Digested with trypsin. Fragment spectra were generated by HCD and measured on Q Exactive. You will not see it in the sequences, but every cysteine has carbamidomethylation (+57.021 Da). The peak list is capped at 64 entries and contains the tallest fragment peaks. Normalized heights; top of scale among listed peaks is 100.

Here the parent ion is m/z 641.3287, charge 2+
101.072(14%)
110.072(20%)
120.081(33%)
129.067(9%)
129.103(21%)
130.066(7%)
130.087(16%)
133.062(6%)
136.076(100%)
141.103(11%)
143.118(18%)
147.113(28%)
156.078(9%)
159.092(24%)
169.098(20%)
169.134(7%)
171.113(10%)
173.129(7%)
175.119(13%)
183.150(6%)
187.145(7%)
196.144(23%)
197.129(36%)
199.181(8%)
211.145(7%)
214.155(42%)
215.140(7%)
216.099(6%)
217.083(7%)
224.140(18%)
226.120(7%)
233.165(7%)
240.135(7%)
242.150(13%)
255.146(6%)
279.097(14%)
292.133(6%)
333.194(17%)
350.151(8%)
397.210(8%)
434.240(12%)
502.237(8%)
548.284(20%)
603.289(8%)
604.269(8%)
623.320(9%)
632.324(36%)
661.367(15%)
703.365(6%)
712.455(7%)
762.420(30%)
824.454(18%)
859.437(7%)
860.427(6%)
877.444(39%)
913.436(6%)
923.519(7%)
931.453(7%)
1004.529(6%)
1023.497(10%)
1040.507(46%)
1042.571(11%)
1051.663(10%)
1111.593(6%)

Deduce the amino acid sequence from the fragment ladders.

The precursor appears at m/z 641.3287 with charge 2+; its neutral mass is 1280.643 Da.

y ladder, read from the C-terminal end, beginning with water plus a proton (19.018):
y1 147.113: +128.095 = K
y2 333.194: +186.081 = W
y3 434.240: +101.046 = T
y4 548.284: +114.044 = N
y5 661.367: +113.083 = L/I
y6 762.420: +101.053 = T
y7 877.444: +115.024 = D
y8 1040.507: +163.063 = Y
Last y -> MH+ (whole peptide): 241.14 = possibly L/I + Q

Partial sequence: [gap 241.14]YDTLNTWK. Any L could be I.

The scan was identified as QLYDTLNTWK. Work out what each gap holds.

QL weighs 241.143, for the gap of 241.14.
The whole peptide comes to 1280.640 Da, against 1280.643 measured.

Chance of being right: 0.99
Annotation:
* 147.113 = y1+
* 333.194 = y2+
* 434.240 = y3+
* 548.284 = y4+
* 661.367 = y5+
* 762.420 = y6+
* 877.444 = y7+
* 1040.507 = y8+
* 242.150 = b2+
* 129.103 = y1-H2O+
* 130.087 = y1-NH3+
* 859.437 = y7-H2O+
* 860.427 = y7-NH3+
* 224.140 = b2-H2O+
* 502.237 = b4-H2O+
* 604.269 = b5-NH3+
* 931.453 = b8-H2O+
* 101.072 = a1+
* 214.155 = a2+
* 632.324 = precursor-H2O++
* 187.145 = internal-TL-CO
* 197.129 = internal-TL-H2O
* 215.140 = internal-TL
* 216.099 = internal-NT
* 217.083 = internal-DT
* 279.097 = internal-YD
* 136.076 = imm. Y
* 159.092 = imm. W